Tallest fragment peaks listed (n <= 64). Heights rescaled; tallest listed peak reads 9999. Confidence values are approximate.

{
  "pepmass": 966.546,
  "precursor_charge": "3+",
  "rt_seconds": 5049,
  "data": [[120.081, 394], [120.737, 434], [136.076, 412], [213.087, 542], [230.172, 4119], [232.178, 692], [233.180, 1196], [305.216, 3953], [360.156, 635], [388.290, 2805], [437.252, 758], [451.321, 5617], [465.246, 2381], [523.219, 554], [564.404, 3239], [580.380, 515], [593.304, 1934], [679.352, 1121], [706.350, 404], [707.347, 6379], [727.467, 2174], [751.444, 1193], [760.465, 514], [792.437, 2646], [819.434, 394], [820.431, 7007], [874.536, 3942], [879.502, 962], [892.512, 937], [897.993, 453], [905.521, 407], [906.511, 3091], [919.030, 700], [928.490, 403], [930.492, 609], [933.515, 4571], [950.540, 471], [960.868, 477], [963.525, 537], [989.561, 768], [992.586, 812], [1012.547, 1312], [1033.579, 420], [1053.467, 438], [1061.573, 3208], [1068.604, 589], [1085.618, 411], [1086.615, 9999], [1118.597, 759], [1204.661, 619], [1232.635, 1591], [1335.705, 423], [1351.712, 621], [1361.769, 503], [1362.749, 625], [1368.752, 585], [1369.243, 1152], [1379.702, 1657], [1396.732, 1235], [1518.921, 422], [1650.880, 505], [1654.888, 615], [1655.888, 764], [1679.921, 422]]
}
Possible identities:
#1 [TMTpro]-C[Carbamidomethyl]QNILQGNFK[TMTpro]PDFYLK[TMTpro] (near certain)
Modifications: a TMTpro tag on the N-terminus, carbamidomethylation on C1, a TMTpro tag on K10 and a TMTpro tag on K16
Molecular formula: C115[13C]21H212N26[15N]6O34S
Theoretical neutral mass: 2896.6091 Da
Protein: Cytokine-like nuclear factor N-PAC (GLYR1, Q49A26)
Neutral mass: 2896.616 Da
Identified fragments: [(120.081, "imm(F)"), (136.076, "imm(Y)"), (213.087, "internal-PD"), (305.216, "tag ion"), (360.156, "internal-PDF"), (437.252, "a1"), (451.321, "y1"), (465.246, "b1"), (523.219, "internal-PDFY"), (564.404, "y2"), (580.380, "internal-FK[TMTpro]"), (593.304, "b2"), (679.352, "a3"), (707.347, "b3"), (727.467, "y3"), (751.444, "y7-17^2"), (792.437, "a4"), (820.431, "b4"), (874.536, "y4"), (897.993, "b10-17^2"), (905.521, "a5"), (906.511, "b10^2"), (919.030, "y10^2"), (933.515, "b5"), (960.868, "parent-17^3"), (989.561, "y5"), (1012.547, "b12^2"), (1033.579, "a6"), (1061.573, "b6"), (1068.604, "y6-18"), (1086.615, "y6"), (1118.597, "b7"), (1232.635, "b8"), (1351.712, "a9"), (1379.702, "b9"), (1518.921, "y7")]

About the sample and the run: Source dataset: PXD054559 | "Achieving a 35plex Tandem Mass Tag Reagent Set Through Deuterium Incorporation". Sample from Homo sapiens. Conditions of this sample: material: cells. Cleavage enzyme: trypsin. The method of fragmentation was HCD.